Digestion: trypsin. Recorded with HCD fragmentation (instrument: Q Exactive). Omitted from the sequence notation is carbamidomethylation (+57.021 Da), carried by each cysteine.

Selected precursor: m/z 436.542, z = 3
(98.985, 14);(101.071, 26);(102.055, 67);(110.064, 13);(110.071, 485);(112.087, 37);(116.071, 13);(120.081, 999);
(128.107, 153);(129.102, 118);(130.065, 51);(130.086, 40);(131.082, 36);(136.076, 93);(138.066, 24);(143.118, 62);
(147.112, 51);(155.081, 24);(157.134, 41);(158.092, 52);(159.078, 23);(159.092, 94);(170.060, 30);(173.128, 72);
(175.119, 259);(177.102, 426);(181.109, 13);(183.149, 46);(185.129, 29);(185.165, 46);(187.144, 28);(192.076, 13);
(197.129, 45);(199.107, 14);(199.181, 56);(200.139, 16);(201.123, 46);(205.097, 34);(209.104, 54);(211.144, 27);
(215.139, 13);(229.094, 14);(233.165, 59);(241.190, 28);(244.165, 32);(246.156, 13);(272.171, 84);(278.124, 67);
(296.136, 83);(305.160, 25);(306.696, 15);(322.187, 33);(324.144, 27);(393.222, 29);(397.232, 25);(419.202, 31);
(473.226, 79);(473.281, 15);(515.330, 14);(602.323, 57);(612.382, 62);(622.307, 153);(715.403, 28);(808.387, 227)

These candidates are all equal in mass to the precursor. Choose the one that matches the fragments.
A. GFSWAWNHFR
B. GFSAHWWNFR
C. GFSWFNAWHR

Final answer: B, GFSAHWWNFR. For the b and y ions, the match counts are 3 for A, 6 for B and 2 for C.

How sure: very strong
Fragment ions: 120.081 -> imm F, 110.071 -> imm H, 177.102 -> a2, 175.119 -> y1, 808.387 -> y5, 622.307 -> y4, 159.092 -> imm W, 296.136 -> internal SAH, 473.226 -> y6++, 278.124 -> internal SAH-H2O, 209.104 -> internal AH, 158.092 -> y1-NH3, 112.087 -> imm R-NH3, 131.082 -> internal SA-CO, 205.097 -> b2, 322.187 -> y2, 419.202 -> y3-NH3, 324.144 -> internal HW, 305.160 -> y2-NH3, 159.078 -> internal SA, 181.109 -> internal AH-CO